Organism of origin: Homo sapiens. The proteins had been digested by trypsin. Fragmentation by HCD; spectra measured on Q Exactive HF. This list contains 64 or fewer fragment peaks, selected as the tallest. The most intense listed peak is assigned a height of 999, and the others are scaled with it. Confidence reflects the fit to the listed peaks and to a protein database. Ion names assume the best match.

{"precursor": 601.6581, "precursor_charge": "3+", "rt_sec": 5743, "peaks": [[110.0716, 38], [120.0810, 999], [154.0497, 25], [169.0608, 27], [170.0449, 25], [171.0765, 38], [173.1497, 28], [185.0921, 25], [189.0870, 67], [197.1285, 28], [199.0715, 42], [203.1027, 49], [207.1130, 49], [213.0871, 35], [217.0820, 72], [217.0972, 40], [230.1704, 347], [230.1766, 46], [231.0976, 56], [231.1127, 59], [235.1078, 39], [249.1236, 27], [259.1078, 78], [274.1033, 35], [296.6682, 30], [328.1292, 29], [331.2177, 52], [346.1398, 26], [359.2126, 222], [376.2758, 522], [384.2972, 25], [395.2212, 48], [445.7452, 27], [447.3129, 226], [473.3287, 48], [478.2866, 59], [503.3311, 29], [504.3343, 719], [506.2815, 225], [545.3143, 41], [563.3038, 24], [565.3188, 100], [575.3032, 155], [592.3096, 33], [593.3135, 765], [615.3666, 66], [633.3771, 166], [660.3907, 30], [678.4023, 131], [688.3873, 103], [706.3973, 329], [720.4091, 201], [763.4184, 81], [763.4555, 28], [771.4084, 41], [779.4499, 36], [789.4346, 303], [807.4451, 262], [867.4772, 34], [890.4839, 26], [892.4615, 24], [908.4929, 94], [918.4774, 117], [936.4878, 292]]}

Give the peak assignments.
y1: 376.2758
y2: 447.3129
y3: 504.3343
y4: 633.3771
y5: 720.4091
y6: 867.4772
b1: 359.2126
b2: 506.2815
b3: 593.3135
b4: 706.3973
b5: 807.4451
b6: 936.4878
y4-H2O: 615.3666
b3-H2O: 575.3032
b4-H2O: 688.3873
b5-H2O: 789.4346
b6-H2O: 918.4774
a1: 331.2177
a2: 478.2866
a3: 565.3188
a4: 678.4023
a5: 779.4499
a6: 908.4929
int. SE-CO: 189.0870
int. SE-H2O: 199.0715
int. TE-CO: 203.1027
int. FS-CO: 207.1130
int. TE-H2O: 213.0871
int. SE: 217.0820
int. FS-H2O: 217.0972
int. TE: 231.0976
int. FS: 235.1078
int. SEG: 274.1033
imm. F: 120.0810
intact tag: 230.1704

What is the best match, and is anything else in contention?
1) [TMT6plex]-EFSITEFSEGAK[TMT6plex], probability 0.99